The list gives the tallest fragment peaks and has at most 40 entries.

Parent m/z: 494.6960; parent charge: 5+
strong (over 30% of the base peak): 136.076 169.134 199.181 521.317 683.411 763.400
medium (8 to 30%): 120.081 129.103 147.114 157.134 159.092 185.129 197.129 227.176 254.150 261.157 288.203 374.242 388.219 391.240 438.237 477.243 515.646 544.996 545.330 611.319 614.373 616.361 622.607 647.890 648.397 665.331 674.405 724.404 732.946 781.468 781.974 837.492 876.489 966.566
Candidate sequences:
1. IKTFYALAPVATVKYTKSLINK	90%
Mods: none
Calculated mass: 2468.4407 Da
Share of listed intensity explained: 69%
Bonds covered: 10 of 21
Protein match: Gastric triacylglycerol lipase (LIPF, P07098)
Position in protein: 192-213
Species: Homo sapiens
Stretches of unproven order: I1-A6, T12-K14, Y15-L19
Annotated peaks: F immonium 120.081, y(1)-18 129.103, Y immonium 136.076, y(1) 147.114, int. AL-28 157.134, int. PV-28 169.134, int. AL 185.129, int. PV 197.129, int. LI-28 199.181, int. LI 227.176, y(2) 261.157, y(3) 374.242, y(14)^3 521.317, y(15)^3 544.996, y(15)^3 isotope 545.330, y(11)^2 647.890, y(11)^2 isotope 648.397, y(12)-18^2 674.405, y(12)^2 683.411, b(6) 724.404, y(13)^2 732.946, y(14)^2 781.468, y(14)^2 isotope 781.974, b(7) 837.492, y(8) 966.566

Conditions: The sample comes from Homo sapiens. Proteolysis: trypsin. Fragmentation method: HCD.